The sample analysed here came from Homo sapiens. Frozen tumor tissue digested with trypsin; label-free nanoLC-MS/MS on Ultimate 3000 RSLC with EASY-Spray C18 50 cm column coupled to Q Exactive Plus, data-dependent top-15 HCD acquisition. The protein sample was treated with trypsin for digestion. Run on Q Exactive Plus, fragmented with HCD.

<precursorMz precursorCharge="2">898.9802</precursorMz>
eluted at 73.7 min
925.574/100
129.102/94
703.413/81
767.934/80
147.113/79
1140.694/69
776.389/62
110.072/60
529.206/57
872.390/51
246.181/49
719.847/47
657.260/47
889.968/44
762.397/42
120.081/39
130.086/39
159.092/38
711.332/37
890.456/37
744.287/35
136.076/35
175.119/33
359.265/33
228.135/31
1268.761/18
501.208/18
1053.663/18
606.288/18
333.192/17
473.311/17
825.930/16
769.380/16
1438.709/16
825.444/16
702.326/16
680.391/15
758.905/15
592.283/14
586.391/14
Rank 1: FDEHQSKPEILNLVK
Confidence: 99%
Mods: none
Molecular formula: C81H129N21O25
Precursor error: -0.6 ppm
Intensity explained: 85%
Bond coverage: 12 of 14
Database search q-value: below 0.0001
Protein: Collagen alpha-3(VI) chain (COL6A3, P12111)
Protein positions: 890-904
Measured neutral mass: 1795.946 Da
Residues whose order the peaks leave open: P8-I10
Ion assignments:
925.574/100 <y8>
129.102/94 <y1-H2O>
703.413/81 <y12^2+>
767.934/80 <y13^2+>
147.113/79 <y1>
1140.694/69 <y10>
776.389/62 <b13^2+>
110.072/60 <imm(H)>
529.206/57 <b4>
872.390/51 <b7>
246.181/49 <y2>
719.847/47 <b12^2+>
657.260/47 <b5>
889.968/44 <precursor-H2O^2+>
762.397/42 <unassigned>
120.081/39 <imm(F)>
130.086/39 <y1-NH3>
159.092/38 <unassigned>
711.332/37 <b12-NH3^2+>
890.456/37 <precursor-NH3^2+>
744.287/35 <b6>
136.076/35 <unassigned>
175.119/33 <unassigned>
359.265/33 <y3>
228.135/31 <int. LN>
1268.761/18 <y11>
501.208/18 <a4>
1053.663/18 <y9>
606.288/18 <b10^2+>
333.192/17 <unassigned>
473.311/17 <y4>
825.930/16 <b14^2+>
769.380/16 <unassigned>
1438.709/16 <b12>
825.444/16 <y14^2+>
702.326/16 <unassigned>
680.391/15 <unassigned>
758.905/15 <unassigned>
592.283/14 <unassigned>
586.391/14 <y5>